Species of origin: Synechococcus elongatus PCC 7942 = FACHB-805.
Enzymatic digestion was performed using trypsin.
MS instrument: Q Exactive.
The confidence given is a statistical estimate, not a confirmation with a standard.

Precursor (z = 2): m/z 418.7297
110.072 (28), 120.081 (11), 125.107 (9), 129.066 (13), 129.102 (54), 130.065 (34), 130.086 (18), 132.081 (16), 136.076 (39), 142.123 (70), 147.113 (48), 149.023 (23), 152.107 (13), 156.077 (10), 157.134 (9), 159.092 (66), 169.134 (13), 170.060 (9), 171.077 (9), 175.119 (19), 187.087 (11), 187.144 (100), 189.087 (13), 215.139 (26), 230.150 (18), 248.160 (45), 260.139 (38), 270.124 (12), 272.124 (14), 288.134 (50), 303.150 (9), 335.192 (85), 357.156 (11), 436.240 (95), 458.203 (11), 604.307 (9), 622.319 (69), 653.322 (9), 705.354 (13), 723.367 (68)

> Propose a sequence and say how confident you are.
ITWTSTK, secure, 99%

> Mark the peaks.
187.14 a2; 436.24 y4; 335.19 y3; 622.32 y5; 723.37 y6; 159.09 immonium W; 129.10 y1-H2O; 288.13 int. TW; 147.11 y1; 248.16 y2; 260.14 int. TW-CO; 215.14 b2; 130.09 y1-NH3; 230.15 y2-H2O; 189.09 int. TS; 705.35 y6-H2O; 270.12 int. TW-H2O; 604.31 y5-H2O; 171.08 int. TS-H2O; 303.15 y5-NH3^2

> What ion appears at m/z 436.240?
The signal at m/z 436.240 is annotated y4: the last 4 residues (TSTK), charge 1+.

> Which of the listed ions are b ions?
b2.